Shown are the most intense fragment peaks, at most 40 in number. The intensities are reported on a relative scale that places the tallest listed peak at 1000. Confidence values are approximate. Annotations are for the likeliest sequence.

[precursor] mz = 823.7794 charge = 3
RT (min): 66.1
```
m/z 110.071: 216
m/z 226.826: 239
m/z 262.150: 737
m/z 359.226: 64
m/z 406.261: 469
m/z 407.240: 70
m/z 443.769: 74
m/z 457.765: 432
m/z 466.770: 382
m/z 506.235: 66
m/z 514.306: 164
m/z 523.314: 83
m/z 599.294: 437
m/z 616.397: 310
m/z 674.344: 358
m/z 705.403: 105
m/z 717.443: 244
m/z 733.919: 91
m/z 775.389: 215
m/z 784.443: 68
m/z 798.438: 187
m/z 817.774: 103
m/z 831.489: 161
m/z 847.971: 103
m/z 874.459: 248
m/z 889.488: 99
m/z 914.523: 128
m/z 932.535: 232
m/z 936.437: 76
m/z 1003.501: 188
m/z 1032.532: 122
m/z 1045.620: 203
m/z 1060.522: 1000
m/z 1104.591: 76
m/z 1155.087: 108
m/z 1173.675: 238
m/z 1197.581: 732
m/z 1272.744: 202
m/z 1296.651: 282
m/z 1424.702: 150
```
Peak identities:
262.150: y2 +SR
674.344: y6
775.389: y7 +T
874.459: y8 +V
1003.501: y9 +E
1060.522: y10 +G
1197.581: y11 +H
599.294: y11²⁺
1296.651: y12 +V
1424.702: y13 +Q
1032.532: y19²⁺
406.261: b1 +[+304.2071]-T
616.397: b3 +PL
717.443: b4 +T
831.489: b5 +N
932.535: b6 +T
1045.620: b7 +L
1173.675: b8 +Q
1272.744: b9 +V
705.403: b10²⁺ +H
733.919: b11²⁺ +G
798.438: b12²⁺ +E
847.971: b13²⁺ +V
1104.591: b18²⁺
914.523: b6-H2O
889.488: b14-H2O²⁺
817.774: parent-H2O³⁺
110.071: immonium H
Likeliest peptide: [+304.2071]-TPLTNTLQVHGEVTPLSDSR 99%
Modifications: a TMTpro tag on the N-terminus
Formula: C100[13C]7H178N28[15N]2O36
Calculated monoisotopic mass: 2468.3196 Da
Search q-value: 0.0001
Protein match: DOMON-like domain-containing protein (Bd2499, Q6MKA7)
Observed mass: 2468.316 Da

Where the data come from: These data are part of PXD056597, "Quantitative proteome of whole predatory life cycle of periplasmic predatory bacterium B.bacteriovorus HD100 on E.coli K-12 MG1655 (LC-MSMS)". Sampled organism(s): Bdellovibrio bacteriovorus HD100. Experimental condition: strain: HD100 and K-12 MG1655; material: cell pellet; genotype: wild type; medium: Ca/HEPES buffer. Protease for the digest: trypsin. Instrument used: Orbitrap Fusion Lumos.